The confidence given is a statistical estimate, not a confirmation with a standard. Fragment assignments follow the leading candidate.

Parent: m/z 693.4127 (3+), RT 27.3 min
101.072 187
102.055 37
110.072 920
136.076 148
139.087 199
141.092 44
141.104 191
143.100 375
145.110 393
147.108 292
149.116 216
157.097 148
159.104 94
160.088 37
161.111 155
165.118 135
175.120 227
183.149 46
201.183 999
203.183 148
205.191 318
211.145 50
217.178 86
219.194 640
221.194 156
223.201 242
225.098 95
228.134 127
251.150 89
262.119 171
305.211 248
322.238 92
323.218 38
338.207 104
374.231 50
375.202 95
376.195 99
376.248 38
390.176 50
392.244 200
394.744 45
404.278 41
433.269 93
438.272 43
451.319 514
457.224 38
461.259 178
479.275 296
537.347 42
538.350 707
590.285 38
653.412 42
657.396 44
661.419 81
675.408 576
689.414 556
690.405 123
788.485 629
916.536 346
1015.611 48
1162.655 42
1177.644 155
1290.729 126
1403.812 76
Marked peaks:
451.319 y1 +K[iTRAQ8plex]
538.350 y2 +S
675.408 y3 +H
338.207 y3++
394.744 y4++ +L
1015.611 y6 +NL
392.244 b1 +[iTRAQ8plex]-S
479.275 b2 +S
689.414 b4 +PL
788.485 b5 +V
916.536 b6 +Q
1177.644 b8 +FN
1290.729 b9 +L
1403.812 b10 +L
657.396 y3-H2O
461.259 b2-H2O
661.419 a4
183.149 internal-PL-CO
211.145 internal-PL
225.098 internal-HS
228.134 internal-VQ
251.150 internal-LH
262.119 internal-FN
375.202 internal-VQF
390.176 internal-QFN
438.272 internal-PLVQ
101.072 Imm-Q
110.072 Imm-H
305.211 tag ion
Peptide call: [iTRAQ8plex]-SSPLVQFNLLHSK[iTRAQ8plex]
Probability correct: 99%
PTMs: an iTRAQ 8-plex tag on the N-terminus and an iTRAQ 8-plex tag on K13
Molecular formula: C81[13C]14H156N24[15N]2O25
Mass error: +0.8 ppm
Bonds covered: 11 of 12
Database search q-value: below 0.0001
Neutral mass: 2077.216 Da
Order not shown by the fragments: P3-L4

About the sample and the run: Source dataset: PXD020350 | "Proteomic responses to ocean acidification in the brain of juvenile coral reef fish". The sample derives from Acanthochromis polyacanthus. Recorded for this sample: material: whole brain; time: juvenile, 5 weeks old; extract: protein, tryptic peptides, SCX fractionated; mixed channels: control and elevated CO2 (short-term, long-term, inter-generational) for sensitive and tolerant parental phenotypes. Proteolysis was carried out with trypsin. The instrument used was Q Exactive HF.